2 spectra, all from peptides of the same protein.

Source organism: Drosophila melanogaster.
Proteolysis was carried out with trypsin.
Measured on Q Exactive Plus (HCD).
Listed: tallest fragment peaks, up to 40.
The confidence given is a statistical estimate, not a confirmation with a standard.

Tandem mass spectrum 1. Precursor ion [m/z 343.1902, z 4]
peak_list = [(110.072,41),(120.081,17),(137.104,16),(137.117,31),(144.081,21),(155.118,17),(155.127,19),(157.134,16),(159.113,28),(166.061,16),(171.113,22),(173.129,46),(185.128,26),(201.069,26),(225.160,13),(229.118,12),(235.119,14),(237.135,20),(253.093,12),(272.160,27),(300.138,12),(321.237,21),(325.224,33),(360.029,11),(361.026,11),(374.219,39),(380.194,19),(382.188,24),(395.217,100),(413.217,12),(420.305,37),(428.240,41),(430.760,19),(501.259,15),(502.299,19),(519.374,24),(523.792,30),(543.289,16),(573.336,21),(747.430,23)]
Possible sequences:
- SVHDALC(nem)VVK(+8)R(+10) | confident
Fragment ions: y9 3+ at 395.217 | immonium H at 110.072 | y10 3+ at 428.240 | y5 2+ at 374.219 | y3 at 420.305 | y8 2+ at 523.792 | a2 at 159.113 | y1 at 185.128 | y4 at 519.374 | y5 at 747.430 | y2 at 321.237 | internal VH at 237.135 | y6 2+ at 430.760 | internal HD at 253.093

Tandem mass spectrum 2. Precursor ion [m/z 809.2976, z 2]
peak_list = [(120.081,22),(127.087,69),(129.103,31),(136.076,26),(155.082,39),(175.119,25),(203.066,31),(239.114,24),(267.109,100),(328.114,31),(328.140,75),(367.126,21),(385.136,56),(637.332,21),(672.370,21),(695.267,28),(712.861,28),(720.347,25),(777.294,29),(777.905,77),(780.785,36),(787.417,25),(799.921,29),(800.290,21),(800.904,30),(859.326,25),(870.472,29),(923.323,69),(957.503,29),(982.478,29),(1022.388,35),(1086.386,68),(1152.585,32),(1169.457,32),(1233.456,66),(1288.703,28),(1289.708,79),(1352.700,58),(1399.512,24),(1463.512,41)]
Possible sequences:
- GPN(deam)DFYC(nem)DEM(ox)ER | confident
Fragment ions: a2 at 127.087 | b7 at 923.323 | y7 at 1086.386 | y8 at 1233.456 | b4 at 385.136 | y10 at 1463.512 | b2 at 155.082 | y11 2+ at 780.785 | y7-CH4SO at 1022.388 | y8-CH4SO at 1169.457 | internal PN(deam)D at 328.114 | precursor-CH4SO 2+ at 777.294 | b6 at 695.267 | immonium Y at 136.076 | y1 at 175.119 | y6-CH4SO at 859.326 | y10-CH4SO at 1399.512 | immonium F at 120.081 | precursor-H2O 2+ at 800.290 | b4-H2O at 367.126

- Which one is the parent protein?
  T-complex protein 1 subunit alpha (CCT1, P12613).

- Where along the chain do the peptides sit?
  GPNDFYCDEMER (382-393), SVHDALCVVKR (394-404).

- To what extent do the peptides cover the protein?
  Sequence coverage: 23/557 residues, 4%.